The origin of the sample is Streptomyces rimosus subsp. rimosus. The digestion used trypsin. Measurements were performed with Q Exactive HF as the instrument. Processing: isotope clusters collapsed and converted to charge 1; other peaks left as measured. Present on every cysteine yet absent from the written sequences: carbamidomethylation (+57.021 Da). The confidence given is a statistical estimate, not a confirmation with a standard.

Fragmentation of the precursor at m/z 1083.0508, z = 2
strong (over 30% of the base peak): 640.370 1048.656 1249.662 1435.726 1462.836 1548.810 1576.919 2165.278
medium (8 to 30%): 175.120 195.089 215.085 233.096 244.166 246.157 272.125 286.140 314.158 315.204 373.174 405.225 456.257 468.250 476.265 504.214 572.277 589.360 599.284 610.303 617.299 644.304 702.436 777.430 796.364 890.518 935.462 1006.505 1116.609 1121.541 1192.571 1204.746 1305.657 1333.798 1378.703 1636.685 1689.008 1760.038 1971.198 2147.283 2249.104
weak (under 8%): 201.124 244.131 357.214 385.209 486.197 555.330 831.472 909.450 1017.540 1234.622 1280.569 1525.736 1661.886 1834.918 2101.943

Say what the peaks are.
244.17 [y(2)]; 315.20 [y(3)]; 640.37 [y(6)]; 777.43 [y(7)]; 890.52 [y(8)]; 1249.66 [y(11)]; 1378.70 [y(12)]; 1435.73 [y(13)]; 1548.81 [y(14)]; 1661.89 [y(15)]; 1017.54 [y(19) 2+]; 233.10 [b(2)]; 504.21 [b(5)]; 617.30 [b(6)]; 1525.74 [b(14)]; 215.09 [b(2)-H2O]; 599.28 [b(6)-H2O]; 201.12 [internal TV]; 272.13 [internal VGD]; 286.14 [internal GDI]; 373.17 [internal TVGD]; 385.21 [internal VGDI]; 610.30 [internal PFDIH]

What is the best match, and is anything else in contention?
MTVGDIIGEPFDIHPEVAPK - 99%